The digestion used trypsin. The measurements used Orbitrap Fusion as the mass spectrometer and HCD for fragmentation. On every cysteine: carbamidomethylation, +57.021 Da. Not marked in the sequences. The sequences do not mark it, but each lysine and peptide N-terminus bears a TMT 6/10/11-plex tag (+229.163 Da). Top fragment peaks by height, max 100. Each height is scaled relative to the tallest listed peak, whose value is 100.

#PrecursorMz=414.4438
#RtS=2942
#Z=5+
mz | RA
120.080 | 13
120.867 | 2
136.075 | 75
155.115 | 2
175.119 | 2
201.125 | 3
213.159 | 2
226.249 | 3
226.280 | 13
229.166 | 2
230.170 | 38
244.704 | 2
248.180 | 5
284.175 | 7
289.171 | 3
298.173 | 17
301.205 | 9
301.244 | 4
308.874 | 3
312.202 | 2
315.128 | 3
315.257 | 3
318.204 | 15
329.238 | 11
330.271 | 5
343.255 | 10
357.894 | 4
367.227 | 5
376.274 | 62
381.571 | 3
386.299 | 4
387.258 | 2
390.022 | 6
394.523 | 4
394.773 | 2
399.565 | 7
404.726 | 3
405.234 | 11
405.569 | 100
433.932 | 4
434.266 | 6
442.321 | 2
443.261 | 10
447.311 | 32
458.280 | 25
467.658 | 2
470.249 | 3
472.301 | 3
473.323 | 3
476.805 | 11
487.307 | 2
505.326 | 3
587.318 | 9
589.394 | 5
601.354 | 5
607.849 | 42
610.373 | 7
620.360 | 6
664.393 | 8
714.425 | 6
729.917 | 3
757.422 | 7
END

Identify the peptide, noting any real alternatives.
* LDHKFDLMYAK | 99%

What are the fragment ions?
376.274  y1
447.311  y2
610.373  y3
343.255  b1
458.280  b2
298.173  b3²⁺
476.805  b4²⁺
318.204  b4³⁺
367.227  b5³⁺
607.849  b6²⁺
405.569  b6³⁺
664.393  b7²⁺
443.261  b7³⁺
729.917  b8²⁺
289.171  b3-H2O²⁺
315.257  a1
620.360  internal-KFD
757.422  internal-DHKF
120.080  imm. F
136.075  imm. Y
230.170  cleaved tag

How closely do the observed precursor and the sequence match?
From the calculated m/z, 414.4432, an error of +1.5 ppm follows.

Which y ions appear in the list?
y1, y2 and y3.